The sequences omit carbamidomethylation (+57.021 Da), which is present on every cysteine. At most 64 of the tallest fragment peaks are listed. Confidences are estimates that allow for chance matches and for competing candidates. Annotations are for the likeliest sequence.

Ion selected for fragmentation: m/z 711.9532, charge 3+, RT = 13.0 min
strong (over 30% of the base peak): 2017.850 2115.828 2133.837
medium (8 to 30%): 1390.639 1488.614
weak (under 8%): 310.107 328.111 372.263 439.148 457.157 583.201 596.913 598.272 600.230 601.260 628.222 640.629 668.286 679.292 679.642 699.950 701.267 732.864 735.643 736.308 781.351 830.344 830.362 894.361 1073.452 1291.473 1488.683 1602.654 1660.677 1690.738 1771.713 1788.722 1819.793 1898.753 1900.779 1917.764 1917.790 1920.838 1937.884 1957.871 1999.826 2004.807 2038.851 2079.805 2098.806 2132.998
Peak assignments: 372.263 y3 | 1488.614 y12 | 1602.654 y13 | 830.344 y14^2+ | 1788.722 y15 | 596.913 y15^3+ | 1917.764 y16 | 2004.807 y17 | 894.361 y7-H2O | 1390.639 y12-H3PO4 | 781.351 y14-H3PO4^2+ | 1690.738 y15-H3PO4 | 1819.793 y16-H3PO4 | 328.111 b3-H2O | 457.157 b4-H2O | 628.222 b6-H2O | 679.292 precursor-H3PO4^3+ | 2133.837 precursor
Leading candidate: ESEEGNPVRGS[+79.9663]EEDS[+79.9663]PKK
Chance of being right: 0.90
Theoretical neutral mass: 2132.8301 Da
Error: +3.6 ppm
Share of listed intensity explained: 51%
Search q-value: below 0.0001
Order not fixed by the main ion series: P7-S15, P16-K18

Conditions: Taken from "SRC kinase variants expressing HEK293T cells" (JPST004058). Material from Homo sapiens was analysed. Sample conditions: strain: HEK293T; material: cell lysate; extract: TiO2 phosphopeptide enrichment. The sample was digested using trypsin.